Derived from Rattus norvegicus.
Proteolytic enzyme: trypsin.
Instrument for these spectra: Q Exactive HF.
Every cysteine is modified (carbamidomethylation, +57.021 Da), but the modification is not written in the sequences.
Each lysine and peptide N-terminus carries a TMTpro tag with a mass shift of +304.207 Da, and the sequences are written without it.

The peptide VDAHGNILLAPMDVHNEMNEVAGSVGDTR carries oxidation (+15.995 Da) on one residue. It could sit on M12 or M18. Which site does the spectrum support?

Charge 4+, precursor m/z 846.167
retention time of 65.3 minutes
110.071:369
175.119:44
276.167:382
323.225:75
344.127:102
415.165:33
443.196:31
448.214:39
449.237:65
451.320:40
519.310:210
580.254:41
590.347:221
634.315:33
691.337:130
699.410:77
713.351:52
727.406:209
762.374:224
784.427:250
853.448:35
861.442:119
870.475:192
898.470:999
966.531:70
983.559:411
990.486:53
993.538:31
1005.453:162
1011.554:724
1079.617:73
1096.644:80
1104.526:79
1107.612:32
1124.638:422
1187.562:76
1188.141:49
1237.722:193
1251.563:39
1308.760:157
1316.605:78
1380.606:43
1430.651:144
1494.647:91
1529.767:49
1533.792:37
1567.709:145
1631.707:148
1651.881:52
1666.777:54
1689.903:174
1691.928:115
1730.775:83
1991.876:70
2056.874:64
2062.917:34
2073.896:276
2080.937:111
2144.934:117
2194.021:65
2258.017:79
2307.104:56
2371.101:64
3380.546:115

Agreement with y14 at 1494.647, y15 at 1631.707 and y16 at 1730.775 is found for M18 but not for M12. The site of modification is M18; the peptide is VDAHGNILLAPMDVHNEM(ox)NEVAGSVGDTR.

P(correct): 0.99
Annotated peaks:
m/z 110.07: H immonium
m/z 175.12: y1
m/z 276.17: y2
m/z 344.13: internal PMD
m/z 415.17: internal APMD
m/z 443.20: internal PMDV
m/z 448.21: y4
m/z 519.31: b2
m/z 580.25: internal PMDVH
m/z 590.35: b3
m/z 634.32: y6
m/z 691.34: y7
m/z 699.41: a4
m/z 727.41: b4
m/z 762.37: y8
m/z 784.43: b5
m/z 861.44: y9
m/z 870.48: a6
m/z 898.47: b6
m/z 983.56: a7
m/z 990.49: y10
m/z 993.54: b7-H2O
m/z 1011.55: b7
m/z 1096.64: a8
m/z 1104.53: y11
m/z 1107.61: b8-NH3
m/z 1124.64: b8
m/z 1187.56: y12-CH4SO
m/z 1237.72: b9
m/z 1251.56: y12
m/z 1308.76: b10
m/z 1316.61: y13-CH4SO
m/z 1380.61: y13
m/z 1430.65: y14-CH4SO
m/z 1494.65: y14
m/z 1567.71: y15-CH4SO
m/z 1631.71: y15
m/z 1651.88: b13
m/z 1666.78: y16-CH4SO
m/z 1730.78: y16
m/z 2056.87: y19-NH3
m/z 2073.90: y19
m/z 2080.94: y20-CH4SO
m/z 2144.93: y20
m/z 2194.02: y21-CH4SO
m/z 2258.02: y21
m/z 2307.10: y22-CH4SO
m/z 2371.10: y22